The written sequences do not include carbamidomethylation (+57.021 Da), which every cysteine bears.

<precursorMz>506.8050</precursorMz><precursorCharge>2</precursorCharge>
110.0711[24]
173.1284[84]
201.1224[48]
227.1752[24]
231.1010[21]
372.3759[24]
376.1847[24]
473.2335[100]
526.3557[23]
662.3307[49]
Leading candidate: SLLLIPNDK (0.90)
Elemental formula: C46H81N11O14
Monoisotopic mass: 1011.5964 Da
Error: -1.0 ppm
Cleavages seen: 3 of 8
Order not shown by the fragments: S1-L2, N7-K9
Peak assignments:
a(2): 173.1284
b(2): 201.1224
internal-LL: 227.1752
y(3): 376.1847
y(4): 473.2335

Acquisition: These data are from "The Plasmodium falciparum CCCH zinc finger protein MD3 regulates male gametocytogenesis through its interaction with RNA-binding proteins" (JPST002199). Sample details: organism: Plasmodium falciparum. The enzyme used for digestion was trypsin. These are HCD spectra.